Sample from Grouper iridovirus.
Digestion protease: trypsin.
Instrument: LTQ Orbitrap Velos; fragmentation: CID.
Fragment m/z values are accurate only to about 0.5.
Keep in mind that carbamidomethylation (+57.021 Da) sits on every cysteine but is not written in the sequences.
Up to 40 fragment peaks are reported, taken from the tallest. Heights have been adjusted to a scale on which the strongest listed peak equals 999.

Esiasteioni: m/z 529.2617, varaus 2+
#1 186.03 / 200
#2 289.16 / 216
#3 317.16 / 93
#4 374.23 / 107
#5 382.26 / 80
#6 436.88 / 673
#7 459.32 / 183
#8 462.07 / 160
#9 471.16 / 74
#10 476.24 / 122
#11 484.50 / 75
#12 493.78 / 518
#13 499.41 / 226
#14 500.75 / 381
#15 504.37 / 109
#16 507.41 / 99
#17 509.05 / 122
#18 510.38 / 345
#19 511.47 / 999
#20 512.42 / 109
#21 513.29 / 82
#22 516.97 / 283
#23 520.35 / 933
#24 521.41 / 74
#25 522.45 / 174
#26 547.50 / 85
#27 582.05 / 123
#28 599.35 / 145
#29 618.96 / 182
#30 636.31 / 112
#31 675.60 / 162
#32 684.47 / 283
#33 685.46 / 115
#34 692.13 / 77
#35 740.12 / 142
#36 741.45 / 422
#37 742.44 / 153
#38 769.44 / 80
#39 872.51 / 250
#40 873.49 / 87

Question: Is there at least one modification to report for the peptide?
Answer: No, there is none to report.

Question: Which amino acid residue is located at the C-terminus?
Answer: It is arginine (R).

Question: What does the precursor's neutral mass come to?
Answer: The value is 1056.509 Da, the product of (m/z − 1.00728) and 2.

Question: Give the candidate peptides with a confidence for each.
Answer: GQMGPQGLGGR (almost certain)

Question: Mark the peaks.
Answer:
  186.03 b2
  289.16 a3 or y3
  317.16 b3
  374.23 b4
  436.88 y9++
  459.32 y5
  471.16 b5
  500.75 y10++
  520.35 parent-H2O++
  599.35 b6
  684.47 y7
  685.46 y7 isotope
  741.45 y8
  742.44 y8 isotope
  769.44 b8
  872.51 y9
  873.49 y9 isotope

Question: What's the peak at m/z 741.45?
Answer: The peak at m/z 741.45 is the ion y8, which here means the last 8 residues (GPQGLGGR), charge 1+.

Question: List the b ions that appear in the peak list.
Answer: b2, b3, b4, b5, b6 and b8.